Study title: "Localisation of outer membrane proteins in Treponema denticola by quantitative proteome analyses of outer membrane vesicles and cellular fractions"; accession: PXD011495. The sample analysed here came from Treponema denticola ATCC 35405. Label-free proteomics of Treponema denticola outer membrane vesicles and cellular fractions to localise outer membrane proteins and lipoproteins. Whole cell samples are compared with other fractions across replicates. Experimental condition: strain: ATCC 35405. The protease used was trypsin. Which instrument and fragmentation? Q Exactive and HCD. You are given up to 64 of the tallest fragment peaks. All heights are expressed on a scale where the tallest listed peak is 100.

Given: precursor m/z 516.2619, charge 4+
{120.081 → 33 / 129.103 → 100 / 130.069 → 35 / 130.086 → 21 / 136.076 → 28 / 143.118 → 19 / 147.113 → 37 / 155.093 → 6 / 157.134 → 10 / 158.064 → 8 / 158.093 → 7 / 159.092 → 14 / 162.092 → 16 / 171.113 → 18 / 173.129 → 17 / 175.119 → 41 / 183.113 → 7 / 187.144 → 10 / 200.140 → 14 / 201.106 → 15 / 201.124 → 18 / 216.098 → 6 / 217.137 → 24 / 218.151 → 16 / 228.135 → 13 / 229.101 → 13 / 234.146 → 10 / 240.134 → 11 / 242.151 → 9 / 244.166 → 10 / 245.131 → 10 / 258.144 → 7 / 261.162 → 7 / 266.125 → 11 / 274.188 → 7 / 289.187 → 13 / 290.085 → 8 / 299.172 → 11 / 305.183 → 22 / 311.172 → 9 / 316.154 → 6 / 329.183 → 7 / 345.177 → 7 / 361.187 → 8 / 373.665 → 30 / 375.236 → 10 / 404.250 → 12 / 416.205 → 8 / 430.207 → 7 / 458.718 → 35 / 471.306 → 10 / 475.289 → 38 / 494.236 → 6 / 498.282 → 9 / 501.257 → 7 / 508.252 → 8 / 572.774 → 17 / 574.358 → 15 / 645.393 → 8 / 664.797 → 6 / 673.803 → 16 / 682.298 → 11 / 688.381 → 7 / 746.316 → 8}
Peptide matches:
* HQIDHDLGLDSDAAVAVSAK (confidence 0.99)
Calculated mass: 2061.0127 Da | Mass error: +2.8 ppm | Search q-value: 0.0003 | Protein: Elongation factor 4 (lepA, P60794) | Location: 148-167 | Taxon: Treponema denticola | Measured neutral mass: 2061.018 Da | Order not shown by the fragments: H1-Q2, I3-D4, L9-D10, S11-D12
What each peak is: 129.103 [y1-H2O], 130.086 [y1-NH3], 147.113 [y1], 200.140 [y2-H2O], 201.124 [y2-NH3], 218.151 [y2], 240.134 [int. AVS-H2O], 242.151 [int. AAV], 258.144 [int. AVS], 266.125 [b2], 305.183 [y3], 316.154 [b5²⁺], 329.183 [int. AVSA], 373.665 [b6²⁺], 404.250 [y4], 430.207 [b7²⁺], 458.718 [b8²⁺], 475.289 [y5], 494.236 [b4], 508.252 [y11-H2O²⁺], 572.774 [b10²⁺], 574.358 [y6], 645.393 [y7], 664.797 [b12-H2O²⁺], 673.803 [b12²⁺], 746.316 [b6]